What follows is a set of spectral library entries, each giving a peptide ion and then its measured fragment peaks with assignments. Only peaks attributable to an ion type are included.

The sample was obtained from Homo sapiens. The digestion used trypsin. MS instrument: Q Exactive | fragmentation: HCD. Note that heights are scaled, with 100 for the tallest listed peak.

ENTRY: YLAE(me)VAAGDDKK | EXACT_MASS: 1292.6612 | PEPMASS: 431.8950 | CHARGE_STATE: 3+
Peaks
390.235 100% [y3]
249.160 17% [a2]
704.358 17% [y7]
633.321 15% [y6]
803.427 11% [y8]
562.280 11% [y5]
275.208 9% [y2]
187.108 7% [y3-NH3(2+)]
244.130 6% [y4-H2O(2+)]
277.156 5% [b2]
314.171 5% [internal AE(me)V]
348.191 4% [b3]
328.186 4% [internal LAE(me)]
615.316 3% [y6-H2O]
How sure: high, 90%

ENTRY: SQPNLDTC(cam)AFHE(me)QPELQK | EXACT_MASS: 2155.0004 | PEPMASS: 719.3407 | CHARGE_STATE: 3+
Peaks
970.963 100% [y16(2+)]
647.644 52% [y16(3+)]
216.098 50% [b2]
614.352 43% [y5]
212.103 32% [internal PN]
865.415 27% [y14(2+)]
808.873 25% [y13(2+)]
922.437 24% [y15(2+)]
1022.528 22% [y8]
751.359 21% [y12(2+)]
440.214 18% [internal PNLD]
885.471 16% [y7]
962.453 13% [y16-NH3(2+)]
325.187 12% [internal PNL]
388.256 11% [y3]
1169.596 11% [y9]
199.072 10% [b2-NH3]
725.386 9% [y6-NH3]
914.433 9% [y15-NH3(2+) iso1]
258.144 8% [y2-NH3]
275.171 8% [y2]
1240.631 8% [y10]
1502.718 7% [y12 iso1]
227.103 7% [internal PE]
742.416 7% [y6]
1501.711 7% [y12]
961.955 6% [y16-H2O(2+)]
468.247 6% [internal QPEL]
913.926 6% [y15-NH3(2+)]
257.161 6% [y2-H2O]
701.336 6% [y11(2+) iso1]
1400.660 5% [y11]
1616.737 5% [y13]
700.836 5% [y11(2+)]
511.768 4% [y8(2+)]
184.108 4% [internal PN-CO]
How sure: high, 90%

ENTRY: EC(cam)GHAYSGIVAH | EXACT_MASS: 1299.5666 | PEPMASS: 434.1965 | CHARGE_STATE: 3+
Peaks
537.188 100% [b5-H2O]
227.114 97% [y2]
466.151 81% [b4-H2O]
326.183 74% [y3]
700.252 40% [b6-H2O]
496.288 40% [y5]
583.321 30% [y6]
844.303 29% [b8-H2O]
266.125 24% [internal GHA]
209.105 17% [y2-H2O]
439.268 17% [y4]
272.070 14% [b2-H2O]
555.197 13% [b5]
258.144 13% [internal SGI]
506.254 11% [y10(2+)]
270.181 9% [internal GIV]
817.425 9% [y8]
How sure: very high, 99%